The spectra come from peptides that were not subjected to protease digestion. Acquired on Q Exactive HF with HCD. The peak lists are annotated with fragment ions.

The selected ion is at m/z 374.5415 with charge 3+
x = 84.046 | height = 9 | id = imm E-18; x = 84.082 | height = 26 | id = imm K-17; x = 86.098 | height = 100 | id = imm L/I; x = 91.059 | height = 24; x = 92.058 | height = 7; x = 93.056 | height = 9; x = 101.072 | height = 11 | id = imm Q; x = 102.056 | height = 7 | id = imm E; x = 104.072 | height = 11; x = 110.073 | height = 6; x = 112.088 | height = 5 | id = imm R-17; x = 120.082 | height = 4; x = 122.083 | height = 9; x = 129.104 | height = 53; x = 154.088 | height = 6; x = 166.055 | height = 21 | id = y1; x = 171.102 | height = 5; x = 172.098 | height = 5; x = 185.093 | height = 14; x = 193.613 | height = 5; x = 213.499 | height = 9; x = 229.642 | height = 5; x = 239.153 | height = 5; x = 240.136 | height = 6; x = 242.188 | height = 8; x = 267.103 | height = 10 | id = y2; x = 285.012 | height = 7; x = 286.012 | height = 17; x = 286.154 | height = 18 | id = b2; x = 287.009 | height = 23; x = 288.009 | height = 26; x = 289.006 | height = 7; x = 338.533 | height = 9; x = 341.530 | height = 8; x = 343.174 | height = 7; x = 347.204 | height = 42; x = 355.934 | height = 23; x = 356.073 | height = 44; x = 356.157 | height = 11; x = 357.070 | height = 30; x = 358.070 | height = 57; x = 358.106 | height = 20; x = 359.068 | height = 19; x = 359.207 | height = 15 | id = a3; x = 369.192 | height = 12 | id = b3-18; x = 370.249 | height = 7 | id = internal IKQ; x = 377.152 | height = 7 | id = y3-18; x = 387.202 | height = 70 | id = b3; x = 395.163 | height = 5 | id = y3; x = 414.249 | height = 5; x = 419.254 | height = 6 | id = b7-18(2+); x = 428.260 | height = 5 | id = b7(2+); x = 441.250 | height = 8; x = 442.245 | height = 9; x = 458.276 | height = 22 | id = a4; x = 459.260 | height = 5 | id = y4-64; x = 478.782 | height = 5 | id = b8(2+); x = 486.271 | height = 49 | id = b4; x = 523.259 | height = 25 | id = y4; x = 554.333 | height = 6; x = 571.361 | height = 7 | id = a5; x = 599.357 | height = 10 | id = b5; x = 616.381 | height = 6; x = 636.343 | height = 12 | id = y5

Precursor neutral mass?
It is 1120.603 Da, since (m/z − 1.00728) × 3 gives that value.

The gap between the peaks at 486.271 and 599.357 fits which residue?
The spacing comes out at 113.086. That corresponds to leucine or isoleucine (L/I), residue mass 113.084.

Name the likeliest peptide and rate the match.
- RETVIKQTM(ox) (confidence 99%)

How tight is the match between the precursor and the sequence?
The calculated m/z comes out at 374.5376, for an error of +10.3 ppm.

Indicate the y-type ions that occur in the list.
y1, y2, y3, y4 and y5.

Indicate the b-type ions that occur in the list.
b2, b3, b4, b5, b7 and b8.

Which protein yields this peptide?
Translation machinery-associated protein 16 (TMA16, Q96EY4), residues 109 to 117.